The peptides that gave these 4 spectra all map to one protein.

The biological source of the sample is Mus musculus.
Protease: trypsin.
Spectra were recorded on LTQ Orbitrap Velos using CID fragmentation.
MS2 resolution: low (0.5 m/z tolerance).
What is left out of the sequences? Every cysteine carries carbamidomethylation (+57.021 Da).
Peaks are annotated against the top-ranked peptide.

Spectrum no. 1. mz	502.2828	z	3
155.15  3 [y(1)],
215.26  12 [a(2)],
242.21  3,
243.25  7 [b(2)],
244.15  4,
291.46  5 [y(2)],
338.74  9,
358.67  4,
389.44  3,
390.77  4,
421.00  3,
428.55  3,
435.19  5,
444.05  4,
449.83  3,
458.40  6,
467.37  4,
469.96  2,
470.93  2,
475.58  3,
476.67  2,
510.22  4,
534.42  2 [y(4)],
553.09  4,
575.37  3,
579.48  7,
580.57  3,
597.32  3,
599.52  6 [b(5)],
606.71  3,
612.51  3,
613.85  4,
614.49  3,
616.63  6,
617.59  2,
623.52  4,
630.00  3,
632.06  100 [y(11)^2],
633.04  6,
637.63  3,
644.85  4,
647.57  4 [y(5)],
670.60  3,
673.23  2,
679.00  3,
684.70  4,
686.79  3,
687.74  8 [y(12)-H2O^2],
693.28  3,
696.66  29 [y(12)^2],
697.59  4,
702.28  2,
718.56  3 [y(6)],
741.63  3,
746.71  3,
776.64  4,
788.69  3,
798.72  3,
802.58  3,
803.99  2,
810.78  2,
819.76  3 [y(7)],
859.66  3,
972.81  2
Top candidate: LENELSTALQDK(+8)K(+8)
P(correct): 99%
Could also be: none found

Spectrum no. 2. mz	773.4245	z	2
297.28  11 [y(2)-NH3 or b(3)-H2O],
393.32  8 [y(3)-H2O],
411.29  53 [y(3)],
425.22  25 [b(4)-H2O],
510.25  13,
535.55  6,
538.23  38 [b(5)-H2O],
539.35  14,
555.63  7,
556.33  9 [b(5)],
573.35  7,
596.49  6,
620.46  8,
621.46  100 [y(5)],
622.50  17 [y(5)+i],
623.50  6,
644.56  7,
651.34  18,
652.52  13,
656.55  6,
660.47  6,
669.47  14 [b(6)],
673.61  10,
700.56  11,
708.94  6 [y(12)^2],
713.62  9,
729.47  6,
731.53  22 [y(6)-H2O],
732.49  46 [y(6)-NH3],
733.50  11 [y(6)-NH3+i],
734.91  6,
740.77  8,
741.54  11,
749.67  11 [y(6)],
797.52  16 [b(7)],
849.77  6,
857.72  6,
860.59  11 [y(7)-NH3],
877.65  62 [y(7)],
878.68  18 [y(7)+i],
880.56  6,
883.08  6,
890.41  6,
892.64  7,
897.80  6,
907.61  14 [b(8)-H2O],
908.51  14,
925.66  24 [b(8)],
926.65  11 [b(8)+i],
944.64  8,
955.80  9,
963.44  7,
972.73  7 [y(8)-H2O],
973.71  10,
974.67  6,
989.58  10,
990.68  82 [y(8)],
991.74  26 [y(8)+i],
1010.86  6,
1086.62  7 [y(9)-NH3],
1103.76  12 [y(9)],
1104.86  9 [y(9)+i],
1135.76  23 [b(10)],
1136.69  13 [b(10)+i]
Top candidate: EGQQILQQPLPER(+10)
P(correct): 99%
Could also be: none found

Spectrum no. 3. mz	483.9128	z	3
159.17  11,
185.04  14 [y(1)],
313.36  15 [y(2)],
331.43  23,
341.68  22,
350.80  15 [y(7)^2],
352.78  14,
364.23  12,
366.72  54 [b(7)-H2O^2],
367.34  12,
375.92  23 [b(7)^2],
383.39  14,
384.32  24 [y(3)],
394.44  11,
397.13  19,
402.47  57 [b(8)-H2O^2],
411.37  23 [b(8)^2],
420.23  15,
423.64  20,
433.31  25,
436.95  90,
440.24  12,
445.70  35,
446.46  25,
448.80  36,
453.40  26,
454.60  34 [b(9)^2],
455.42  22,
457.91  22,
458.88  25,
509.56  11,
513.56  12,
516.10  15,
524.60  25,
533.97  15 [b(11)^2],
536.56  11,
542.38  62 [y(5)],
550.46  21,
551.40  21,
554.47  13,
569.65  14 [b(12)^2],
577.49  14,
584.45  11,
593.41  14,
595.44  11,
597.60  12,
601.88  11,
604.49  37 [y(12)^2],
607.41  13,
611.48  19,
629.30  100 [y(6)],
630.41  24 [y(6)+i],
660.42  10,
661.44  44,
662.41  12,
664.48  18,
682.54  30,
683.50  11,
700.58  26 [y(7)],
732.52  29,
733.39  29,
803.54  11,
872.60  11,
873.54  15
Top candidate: ELGHNQAASASAQR(+10)
P(correct): 99%
Could also be: none found

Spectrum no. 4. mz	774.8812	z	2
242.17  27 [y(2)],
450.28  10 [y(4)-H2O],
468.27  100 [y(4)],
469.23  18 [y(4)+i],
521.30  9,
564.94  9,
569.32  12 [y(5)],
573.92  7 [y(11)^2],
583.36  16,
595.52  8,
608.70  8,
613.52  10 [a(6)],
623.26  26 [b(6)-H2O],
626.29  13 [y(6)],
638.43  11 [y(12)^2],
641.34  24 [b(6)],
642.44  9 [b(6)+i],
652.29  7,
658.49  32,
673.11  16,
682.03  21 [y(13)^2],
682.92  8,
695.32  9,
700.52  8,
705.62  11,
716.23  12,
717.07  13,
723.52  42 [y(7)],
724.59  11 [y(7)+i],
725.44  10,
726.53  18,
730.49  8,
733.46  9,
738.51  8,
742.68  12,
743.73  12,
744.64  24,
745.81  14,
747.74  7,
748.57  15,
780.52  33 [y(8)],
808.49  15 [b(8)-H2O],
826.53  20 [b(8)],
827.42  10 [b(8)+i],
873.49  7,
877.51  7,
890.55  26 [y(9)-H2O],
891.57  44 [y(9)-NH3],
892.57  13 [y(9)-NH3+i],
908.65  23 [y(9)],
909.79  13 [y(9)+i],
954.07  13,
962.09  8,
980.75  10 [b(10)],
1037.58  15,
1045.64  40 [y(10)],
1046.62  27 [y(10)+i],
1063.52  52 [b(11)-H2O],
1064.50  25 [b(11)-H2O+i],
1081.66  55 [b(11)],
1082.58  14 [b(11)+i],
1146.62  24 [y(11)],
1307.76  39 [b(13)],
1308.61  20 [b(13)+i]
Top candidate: VSSETHQGPGTPESK(+8)
P(correct): 99%
Could also be: none found

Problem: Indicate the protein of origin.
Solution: Nuclear mitotic apparatus protein 1 (Numa1, E9Q7G0).